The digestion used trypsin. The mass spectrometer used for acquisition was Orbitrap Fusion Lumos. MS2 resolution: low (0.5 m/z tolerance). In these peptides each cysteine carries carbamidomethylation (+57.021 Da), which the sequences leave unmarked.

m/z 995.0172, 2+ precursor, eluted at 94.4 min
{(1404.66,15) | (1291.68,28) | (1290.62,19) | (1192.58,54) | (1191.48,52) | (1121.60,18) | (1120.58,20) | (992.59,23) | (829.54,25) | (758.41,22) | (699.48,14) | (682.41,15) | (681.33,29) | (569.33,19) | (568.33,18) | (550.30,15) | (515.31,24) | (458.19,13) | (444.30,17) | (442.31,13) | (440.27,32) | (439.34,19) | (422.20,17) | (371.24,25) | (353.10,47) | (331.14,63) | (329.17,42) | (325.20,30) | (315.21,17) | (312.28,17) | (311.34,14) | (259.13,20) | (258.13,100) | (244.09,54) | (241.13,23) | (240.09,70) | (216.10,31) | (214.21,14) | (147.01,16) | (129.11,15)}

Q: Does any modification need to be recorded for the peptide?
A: No, there is none to report.

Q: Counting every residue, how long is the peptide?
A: A total of 18 residues.

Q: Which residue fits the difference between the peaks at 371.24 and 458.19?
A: Here the gap is 86.95, a match for serine (S) with its residue mass of 87.03.

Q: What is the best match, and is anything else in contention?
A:
#1 EQISQLVAQYANEALSPK (confident)

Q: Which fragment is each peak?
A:
b2	258.13
b2-H2O	240.09
y3	331.14
y2	244.09
y11	1191.48
b3-H2O	353.10
b4-H2O	440.27
b6-H2O	681.33
y8	829.54
b3	371.24
y5	515.31
y9	992.59
y7	758.41
y10	1120.58
b5-NH3	569.33
y12	1290.62
b5-H2O	568.33
y4	444.30
y1	147.01
y1-H2O	129.11
b6	699.48
b4	458.19

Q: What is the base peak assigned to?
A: What appears at m/z 258.13 is b2, namely the first 2 residues (EQ), charge 1+.

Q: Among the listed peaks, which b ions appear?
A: b2, b3, b4 and b6.

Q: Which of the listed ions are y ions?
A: y1, y2, y3, y4, y5, y7, y8, y9, y10, y11 and y12.